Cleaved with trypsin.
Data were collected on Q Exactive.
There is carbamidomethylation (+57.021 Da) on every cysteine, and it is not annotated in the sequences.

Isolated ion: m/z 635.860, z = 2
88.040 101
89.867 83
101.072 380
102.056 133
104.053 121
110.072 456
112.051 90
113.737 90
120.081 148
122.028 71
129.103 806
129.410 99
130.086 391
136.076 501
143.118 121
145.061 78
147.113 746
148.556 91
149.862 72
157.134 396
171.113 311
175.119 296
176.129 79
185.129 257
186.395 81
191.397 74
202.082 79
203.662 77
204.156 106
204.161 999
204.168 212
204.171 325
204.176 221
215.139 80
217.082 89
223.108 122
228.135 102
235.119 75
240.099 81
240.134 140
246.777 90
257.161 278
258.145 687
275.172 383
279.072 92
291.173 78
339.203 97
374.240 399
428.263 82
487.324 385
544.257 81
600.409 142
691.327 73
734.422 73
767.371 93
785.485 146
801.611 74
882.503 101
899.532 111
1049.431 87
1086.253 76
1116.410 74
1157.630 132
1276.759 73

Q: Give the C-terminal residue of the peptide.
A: The residue is lysine (K).

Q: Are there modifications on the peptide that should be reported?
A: Negative.

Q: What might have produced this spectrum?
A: IGSNNGQILVQK
ID confidence: confident

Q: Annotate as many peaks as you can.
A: 147.113 y1 | 275.172 y2 | 374.240 y3 | 487.324 y4 | 600.409 y5 | 785.485 y7 | 899.532 y8 | 1157.630 y11 | 171.113 b2 | 258.145 b3 | 129.103 y1-H2O | 130.086 y1-NH3 | 257.161 y2-H2O | 882.503 y8-NH3 | 240.134 b3-H2O | 767.371 b8-NH3 | 143.118 a2 | 101.072 imm(Q)

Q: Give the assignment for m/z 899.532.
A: That peak, m/z 899.532, is y8: the last 8 residues (NGQILVQK), charge 1+.

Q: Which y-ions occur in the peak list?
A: y1, y2, y3, y4, y5, y7, y8 and y11.

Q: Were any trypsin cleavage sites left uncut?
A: Count: 0.

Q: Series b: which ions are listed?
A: b2 and b3.